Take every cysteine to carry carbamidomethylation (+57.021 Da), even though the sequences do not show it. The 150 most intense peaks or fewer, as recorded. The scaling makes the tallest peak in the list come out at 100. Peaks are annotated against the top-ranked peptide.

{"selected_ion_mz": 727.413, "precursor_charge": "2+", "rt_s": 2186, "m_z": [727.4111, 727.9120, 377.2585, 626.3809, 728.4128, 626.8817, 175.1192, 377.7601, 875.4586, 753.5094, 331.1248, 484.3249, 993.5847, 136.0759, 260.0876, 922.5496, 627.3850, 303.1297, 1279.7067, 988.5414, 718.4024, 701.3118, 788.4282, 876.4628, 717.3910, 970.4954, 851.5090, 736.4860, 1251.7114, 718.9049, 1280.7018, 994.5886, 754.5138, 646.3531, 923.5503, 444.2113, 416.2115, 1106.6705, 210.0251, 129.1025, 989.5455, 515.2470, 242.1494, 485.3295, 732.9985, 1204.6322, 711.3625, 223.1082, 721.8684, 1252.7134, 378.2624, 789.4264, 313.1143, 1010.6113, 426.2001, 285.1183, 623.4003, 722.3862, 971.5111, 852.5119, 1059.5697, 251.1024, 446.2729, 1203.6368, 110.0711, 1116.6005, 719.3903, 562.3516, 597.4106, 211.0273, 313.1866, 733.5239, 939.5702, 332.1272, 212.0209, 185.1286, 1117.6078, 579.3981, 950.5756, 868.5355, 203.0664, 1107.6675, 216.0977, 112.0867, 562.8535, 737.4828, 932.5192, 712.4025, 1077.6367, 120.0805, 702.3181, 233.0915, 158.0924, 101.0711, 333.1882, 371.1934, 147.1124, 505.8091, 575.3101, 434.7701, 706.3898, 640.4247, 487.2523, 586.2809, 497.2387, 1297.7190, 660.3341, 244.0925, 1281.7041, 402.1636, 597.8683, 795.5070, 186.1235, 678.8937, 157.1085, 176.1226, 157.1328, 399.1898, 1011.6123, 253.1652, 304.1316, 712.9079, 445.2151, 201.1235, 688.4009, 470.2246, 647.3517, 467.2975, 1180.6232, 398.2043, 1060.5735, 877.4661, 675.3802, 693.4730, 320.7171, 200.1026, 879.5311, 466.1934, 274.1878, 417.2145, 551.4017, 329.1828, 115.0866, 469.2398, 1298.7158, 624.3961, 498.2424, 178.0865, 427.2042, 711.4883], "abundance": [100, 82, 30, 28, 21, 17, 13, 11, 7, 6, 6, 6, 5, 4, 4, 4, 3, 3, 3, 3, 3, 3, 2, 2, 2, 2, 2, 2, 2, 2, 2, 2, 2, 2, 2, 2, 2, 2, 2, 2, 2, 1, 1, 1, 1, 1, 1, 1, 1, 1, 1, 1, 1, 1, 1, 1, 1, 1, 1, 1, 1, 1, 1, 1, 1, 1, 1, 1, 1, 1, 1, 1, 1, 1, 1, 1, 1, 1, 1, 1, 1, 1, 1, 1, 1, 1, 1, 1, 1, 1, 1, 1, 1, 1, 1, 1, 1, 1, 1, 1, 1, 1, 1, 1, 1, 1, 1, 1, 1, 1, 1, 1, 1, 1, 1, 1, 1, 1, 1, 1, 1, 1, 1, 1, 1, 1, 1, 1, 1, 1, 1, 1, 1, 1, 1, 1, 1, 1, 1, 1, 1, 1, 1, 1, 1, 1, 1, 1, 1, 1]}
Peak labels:
112.0867	R-NH3 immonium
157.1085	y1-H2O
157.1328	internal-AL-CO
158.0924	y1-NH3
175.1192	y1
176.1226	y1 isotope
185.1286	internal-AL
203.0664	b2
242.1494	internal-GAL
244.0925	internal-DGA
260.0876	b3
274.1878	y2
303.1297	a4
304.1316	a4 isotope
313.1143	b4-H2O
313.1866	internal-GALA
331.1248	b4
332.1272	b4 isotope
371.1934	internal-LAAD
416.2115	a5
417.2145	a5 isotope
426.2001	b5-H2O
427.2042	b5-H2O isotope
434.7701	y7++
444.2113	b5
445.2151	b5 isotope
467.2975	y4-NH3
484.3249	y4
485.3295	y4 isotope
487.2523	a6
497.2387	b6-H2O
498.2424	b6-H2O isotope
505.8091	y9++
515.2470	b6
562.3516	y10++
562.8535	y10++ isotope
586.2809	b7
597.8683	y11++
623.4003	y5-NH3
626.3809	y12++
626.8817	y12++ isotope
627.3850	y12++ 2nd isotope
640.4247	y5
675.3802	y13-NH3++
701.3118	b8
702.3181	b8 isotope
718.4024	precursor-H2O++
718.9049	precursor-H2O++ isotope
727.4111	precursor++
727.9120	precursor++ isotope
728.4128	precursor++ 2nd isotope
736.4860	y6-NH3
737.4828	y6-NH3 isotope
753.5094	y6
754.5138	y6 isotope
851.5090	y7-NH3
852.5119	y7-NH3 isotope
868.5355	y7
922.5496	y8-NH3
923.5503	y8-NH3 isotope
939.5702	y8
970.4954	b10
993.5847	y9-NH3
994.5886	y9-NH3 isotope
1010.6113	y9
1011.6123	y9 isotope
1106.6705	y10-NH3
1107.6675	y10-NH3 isotope
1180.6232	b12
1251.7114	a13
1252.7134	a13 isotope
1279.7067	b13
1280.7018	b13 isotope
1281.7041	b13 2nd isotope
Match: SDGALAADIRPLVR
Match probability: 0.99
Mods: none
Formula: C62H108N20O20
Monoisotopic mass: 1452.8049 Da
Share of listed intensity explained: 77%
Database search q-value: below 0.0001
Observed mass: 1452.811 Da

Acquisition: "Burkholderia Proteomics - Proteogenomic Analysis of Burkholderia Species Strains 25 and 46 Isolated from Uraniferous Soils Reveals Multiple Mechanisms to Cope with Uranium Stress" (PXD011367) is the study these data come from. Organism of origin: Burkholderia sp. H5.7(2011). Conditions of this sample: strain: SRS-46; genome: SAMN08567954; material: cells; treatment: untreated (no uranium); dose: 0 µM uranium; time: 1 day; medium: 4 M medium with 0.04% yeast extract. Proteolysis: trypsin. Acquisition was done on Q Exactive.